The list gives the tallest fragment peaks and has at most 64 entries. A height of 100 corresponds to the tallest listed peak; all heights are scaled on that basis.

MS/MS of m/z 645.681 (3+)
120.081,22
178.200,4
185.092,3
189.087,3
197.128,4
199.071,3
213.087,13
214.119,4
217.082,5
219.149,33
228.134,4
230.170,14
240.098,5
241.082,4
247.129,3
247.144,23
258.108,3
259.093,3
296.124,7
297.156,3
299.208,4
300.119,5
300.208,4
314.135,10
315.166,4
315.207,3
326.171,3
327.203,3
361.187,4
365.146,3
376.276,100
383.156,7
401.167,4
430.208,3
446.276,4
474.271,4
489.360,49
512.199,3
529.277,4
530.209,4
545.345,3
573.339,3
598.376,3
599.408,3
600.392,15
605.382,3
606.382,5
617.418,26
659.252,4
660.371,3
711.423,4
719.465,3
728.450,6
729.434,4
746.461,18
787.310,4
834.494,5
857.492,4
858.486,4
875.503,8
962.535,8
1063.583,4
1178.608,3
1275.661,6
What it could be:
1. VFVGGLSPDTSEEQIK[+229.1629]: very high
Modifications: a TMT 6/10/11-plex tag on K16 | Calculated monoisotopic mass: 1934.0200 Da | Matched intensity: 84% | Backbone bonds with an ion: 11 of 15 | Protein match: Heterogeneous nuclear ribonucleoprotein D-like (Hnrnpdl, Q9Z130) | Species: Mus musculus | Neutral mass: 1934.021 Da
Annotated peaks: y1 376.276, y2 489.360, a2 219.149, y3 617.418, b2 247.144, imm. F 120.081, y4 746.461, y3-NH3 600.392, cleaved tag 230.170, internal PD 213.087, internal PDT 314.135, y6 962.535, y5 875.503, internal PDT-H2O 296.124, y4-H2O 728.450, y9 1275.661, internal SPD 300.119, internal EQ-H2O 240.098, internal DT 217.082, y4-NH3 729.434, internal GGLS 315.166, y7 1063.583, internal EE-H2O 241.082, internal PDTSEE 659.252, internal SPDT 401.167, internal VGG 214.119, internal GGL 228.134, internal FVGG 361.187, internal PDTSE 530.209, y5-H2O 857.492, a6 545.345, b6 573.339, y8 1178.608, internal SP 185.092, internal TS 189.087, internal VGGL 327.203, internal DT-H2O 199.071, internal EE 259.093, b7 660.371, y3-H2O 599.408, internal EQ 258.108

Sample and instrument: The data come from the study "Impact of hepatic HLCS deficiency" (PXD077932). The analysed material came from Mus musculus. Sample details: run type: fraction series; material: liver; genotype: Hlcs floxed; time: 24 h fasted; tmt mix: eGFP-injected control and iCre-injected Hlcs liver knockout; fraction: 17. Digest: trypsin. MS instrument: Orbitrap Fusion Lumos | fragmentation: HCD.